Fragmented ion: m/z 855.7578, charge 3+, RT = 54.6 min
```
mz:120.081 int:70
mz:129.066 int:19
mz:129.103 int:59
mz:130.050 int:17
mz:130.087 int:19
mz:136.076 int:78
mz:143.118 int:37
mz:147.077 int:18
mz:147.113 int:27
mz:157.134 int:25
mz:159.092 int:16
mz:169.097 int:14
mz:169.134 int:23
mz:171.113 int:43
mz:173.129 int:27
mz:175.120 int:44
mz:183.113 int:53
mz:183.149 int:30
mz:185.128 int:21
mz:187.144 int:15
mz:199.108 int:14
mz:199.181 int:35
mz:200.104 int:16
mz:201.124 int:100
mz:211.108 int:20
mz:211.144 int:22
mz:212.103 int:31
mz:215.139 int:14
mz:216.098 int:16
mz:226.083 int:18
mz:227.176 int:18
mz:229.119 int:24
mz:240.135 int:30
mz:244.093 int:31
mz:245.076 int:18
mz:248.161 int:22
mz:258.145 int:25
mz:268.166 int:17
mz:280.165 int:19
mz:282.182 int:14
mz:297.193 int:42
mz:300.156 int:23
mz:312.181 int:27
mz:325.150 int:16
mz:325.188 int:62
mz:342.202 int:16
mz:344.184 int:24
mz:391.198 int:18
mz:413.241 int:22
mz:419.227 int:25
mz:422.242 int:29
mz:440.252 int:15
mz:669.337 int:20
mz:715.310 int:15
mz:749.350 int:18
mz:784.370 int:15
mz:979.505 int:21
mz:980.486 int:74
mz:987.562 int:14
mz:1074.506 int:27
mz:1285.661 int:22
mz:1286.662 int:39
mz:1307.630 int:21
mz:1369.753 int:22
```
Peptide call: EVNENFAIDLIAQQPVN(+0.98)EVEHR
Match probability: 0.90
Calculated monoisotopic mass: 2564.2507 Da; Intensity explained: 32%; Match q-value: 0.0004; Source protein: NADH dehydrogenase [ubiquinone] iron-sulfur protein 6, mitochondrial (Ndufs6, P52503); Residues: 54-75; Neutral mass: 2564.252 Da
Annotation:
  175.12 y1
  312.18 y2
  669.34 y5
  784.37 y6
  980.49 y8
  1307.63 y11
  229.12 b2
  211.11 b2-H2O
  325.15 b3-H2O
  715.31 b6-H2O
  201.12 a2
  300.16 int. AID
  325.19 int. QPV
  342.20 int. IDL
  413.24 int. AIDL
  120.08 imm. F

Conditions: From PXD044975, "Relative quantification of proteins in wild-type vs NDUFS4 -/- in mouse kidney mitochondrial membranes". The sample derives from Mus musculus. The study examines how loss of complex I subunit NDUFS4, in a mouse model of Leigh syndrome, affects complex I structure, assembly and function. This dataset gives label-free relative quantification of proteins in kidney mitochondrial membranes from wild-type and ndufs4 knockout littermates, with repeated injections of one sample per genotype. Conditions of this sample: material: kidney mitochondrial membranes; genotype: wild type; health: healthy; time: age 4-5 weeks. The enzyme used for digestion was trypsin. The spectra come from Q Exactive HF, and fragmentation was by HCD.